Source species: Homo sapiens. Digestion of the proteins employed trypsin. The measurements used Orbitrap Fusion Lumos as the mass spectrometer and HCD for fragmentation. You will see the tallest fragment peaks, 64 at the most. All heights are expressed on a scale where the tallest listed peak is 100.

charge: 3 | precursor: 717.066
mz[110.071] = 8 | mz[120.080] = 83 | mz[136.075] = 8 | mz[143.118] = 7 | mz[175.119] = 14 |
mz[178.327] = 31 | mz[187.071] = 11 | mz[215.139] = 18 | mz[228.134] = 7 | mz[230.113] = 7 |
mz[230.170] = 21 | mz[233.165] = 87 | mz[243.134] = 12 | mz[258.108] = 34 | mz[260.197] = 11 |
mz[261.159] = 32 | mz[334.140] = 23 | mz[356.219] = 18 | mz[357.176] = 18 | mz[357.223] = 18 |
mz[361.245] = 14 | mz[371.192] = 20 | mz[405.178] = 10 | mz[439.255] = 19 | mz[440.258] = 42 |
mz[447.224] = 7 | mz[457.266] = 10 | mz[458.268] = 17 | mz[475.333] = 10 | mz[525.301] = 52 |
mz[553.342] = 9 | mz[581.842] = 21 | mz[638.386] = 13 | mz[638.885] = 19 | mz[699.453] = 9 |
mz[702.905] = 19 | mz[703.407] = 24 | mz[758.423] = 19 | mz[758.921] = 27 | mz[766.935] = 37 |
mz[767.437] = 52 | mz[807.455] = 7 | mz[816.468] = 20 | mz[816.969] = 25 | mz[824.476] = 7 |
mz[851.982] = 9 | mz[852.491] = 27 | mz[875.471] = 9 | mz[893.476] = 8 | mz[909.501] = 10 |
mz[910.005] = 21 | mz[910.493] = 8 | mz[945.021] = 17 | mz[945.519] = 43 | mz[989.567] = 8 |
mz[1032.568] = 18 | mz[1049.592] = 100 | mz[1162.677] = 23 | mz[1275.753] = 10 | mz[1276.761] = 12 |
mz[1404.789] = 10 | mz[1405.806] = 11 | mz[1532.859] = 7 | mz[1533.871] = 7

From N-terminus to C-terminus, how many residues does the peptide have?
Residue count: 16.

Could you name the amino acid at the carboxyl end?
Arginine, written R.

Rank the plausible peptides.
LFADAVQELLPQYK[TMT6plex]ER (99%)

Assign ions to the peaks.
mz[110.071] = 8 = none | mz[120.080] = 83 = immonium F | mz[136.075] = 8 = immonium Y | mz[143.118] = 7 = none | mz[175.119] = 14 = y1 |
mz[178.327] = 31 = none | mz[187.071] = 11 = AD internal | mz[215.139] = 18 = EL-CO internal | mz[228.134] = 7 = VQ internal | mz[230.113] = 7 = QE-CO internal |
mz[230.170] = 21 = intact tag | mz[233.165] = 87 = a2 | mz[243.134] = 12 = EL internal | mz[258.108] = 34 = QE internal | mz[260.197] = 11 = none |
mz[261.159] = 32 = b2 | mz[334.140] = 23 = FAD internal | mz[356.219] = 18 = ELL internal | mz[357.176] = 18 = VQE internal | mz[357.223] = 18 = none |
mz[361.245] = 14 = none | mz[371.192] = 20 = QEL internal | mz[405.178] = 10 = FADA internal | mz[439.255] = 19 = none | mz[440.258] = 42 = none |
mz[447.224] = 7 = b4 | mz[457.266] = 10 = none | mz[458.268] = 17 = none | mz[475.333] = 10 = none | mz[525.301] = 52 = y6^2+ |
mz[553.342] = 9 = none | mz[581.842] = 21 = y7^2+ | mz[638.386] = 13 = y8^2+ | mz[638.885] = 19 = y8^2+ isotope | mz[699.453] = 9 = none |
mz[702.905] = 19 = y9^2+ | mz[703.407] = 24 = y9^2+ isotope | mz[758.423] = 19 = y10-NH3^2+ | mz[758.921] = 27 = y10-NH3^2+ isotope | mz[766.935] = 37 = y10^2+ |
mz[767.437] = 52 = y10^2+ isotope | mz[807.455] = 7 = y4-NH3 | mz[816.468] = 20 = y11^2+ | mz[816.969] = 25 = y11^2+ isotope | mz[824.476] = 7 = y4 |
mz[851.982] = 9 = y12^2+ | mz[852.491] = 27 = none | mz[875.471] = 9 = none | mz[893.476] = 8 = none | mz[909.501] = 10 = y13^2+ |
mz[910.005] = 21 = y13^2+ isotope | mz[910.493] = 8 = none | mz[945.021] = 17 = y14^2+ | mz[945.519] = 43 = none | mz[989.567] = 8 = none |
mz[1032.568] = 18 = y6-NH3 | mz[1049.592] = 100 = y6 | mz[1162.677] = 23 = y7 | mz[1275.753] = 10 = y8 | mz[1276.761] = 12 = y8 isotope |
mz[1404.789] = 10 = none | mz[1405.806] = 11 = none | mz[1532.859] = 7 = y10 | mz[1533.871] = 7 = y10 isotope

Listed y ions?
y1, y4, y6, y7, y8, y9, y10, y11, y12, y13 and y14.

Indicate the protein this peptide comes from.
DNA replication licensing factor MCM7 (MCM7, P33993), residues 76 to 91.

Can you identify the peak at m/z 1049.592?
What appears at m/z 1049.592 is y6, namely the last 6 residues (PQYKER), charge 1+.

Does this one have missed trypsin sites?
Missed cleavage count: 1; located after K14.